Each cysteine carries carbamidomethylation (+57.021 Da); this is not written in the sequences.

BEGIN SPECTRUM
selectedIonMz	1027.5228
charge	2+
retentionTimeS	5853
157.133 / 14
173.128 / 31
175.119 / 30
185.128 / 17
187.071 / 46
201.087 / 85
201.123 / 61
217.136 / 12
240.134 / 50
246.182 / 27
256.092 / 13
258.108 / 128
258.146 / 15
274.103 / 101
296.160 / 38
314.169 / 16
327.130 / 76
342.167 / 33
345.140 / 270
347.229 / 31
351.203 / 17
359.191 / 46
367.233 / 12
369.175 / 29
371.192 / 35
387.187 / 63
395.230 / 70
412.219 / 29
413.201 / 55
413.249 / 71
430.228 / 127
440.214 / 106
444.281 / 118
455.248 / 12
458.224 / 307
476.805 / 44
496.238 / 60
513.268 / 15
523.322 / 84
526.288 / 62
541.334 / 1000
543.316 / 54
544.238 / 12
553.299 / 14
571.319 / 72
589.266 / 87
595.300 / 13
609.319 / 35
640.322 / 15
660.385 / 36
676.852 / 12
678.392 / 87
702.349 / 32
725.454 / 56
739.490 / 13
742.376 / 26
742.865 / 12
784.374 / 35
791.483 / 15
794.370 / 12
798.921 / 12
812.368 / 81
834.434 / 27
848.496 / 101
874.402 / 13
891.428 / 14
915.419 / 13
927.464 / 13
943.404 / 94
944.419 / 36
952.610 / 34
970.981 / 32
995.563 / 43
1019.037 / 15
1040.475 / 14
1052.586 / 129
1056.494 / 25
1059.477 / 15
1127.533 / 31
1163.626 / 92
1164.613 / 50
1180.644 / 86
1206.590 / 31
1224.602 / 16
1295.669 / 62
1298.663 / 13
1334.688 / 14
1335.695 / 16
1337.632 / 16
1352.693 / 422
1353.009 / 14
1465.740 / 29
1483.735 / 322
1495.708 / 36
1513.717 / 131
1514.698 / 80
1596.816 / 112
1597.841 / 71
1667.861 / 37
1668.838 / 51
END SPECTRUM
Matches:
* ISGEALMGDQGFGLHPPTVK (confident)
Mods: none; Formula: C91H144N24O28S; Mass error: +0.4 ppm; Cleavages seen: 18 of 19; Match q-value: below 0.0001; Protein match: Uridylate kinase (pyrH, Q5LSV4); Observed mass: 2053.031 Da
Fragment annotation: 157.13 int. AL-CO, 173.13 a2+, 185.13 int. AL, 187.07 int. GE, 201.09 int. EA, 201.12 b2+, 240.13 b3-H2O+, 246.18 y2+, 256.09 int. SGE-H2O, 258.11 int. GEA, 258.15 b3+, 274.10 int. SGE, 296.16 int. PPT, 314.17 int. EAL, 345.14 int. SGEA, 347.23 y3+, 359.19 a4+, 369.18 b4-H2O+, 371.19 int. GEAL, 387.19 b4+, 395.23 int. PPTV, 430.23 a5+, 440.21 b5-H2O+, 444.28 y4+, 458.22 b5+, 523.32 y5-H2O+, 541.33 y5+, 553.30 b6-H2O+, 660.39 y6-H2O+, 676.85 y13++, 678.39 y6+, 702.35 b7+, 742.38 y14++, 791.48 y7+, 798.92 y15++, 834.43 y16++, 848.50 y8+, 874.40 b9+, 927.46 y18++, 970.98 y19++, 995.56 y9+, 1052.59 y10+, 1059.48 b11+, 1163.63 y11-NH3+, 1180.64 y11+, 1295.67 y12+, 1334.69 y13-H2O+, 1335.70 y13-H2O+ 13C, 1352.69 y13+, 1465.74 y14-H2O+, 1483.74 y14+, 1495.71 b15-H2O+, 1513.72 b15+, 1596.82 y15+, 1667.86 y16+

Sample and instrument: The study covers Alteromonas macleodii and Ruegeria pomeroyi DSS-3. Recorded for this sample: strain: DSS-3; material: cells; medium: acetate. The digest was prepared with trypsin. These spectra were measured on Orbitrap Fusion.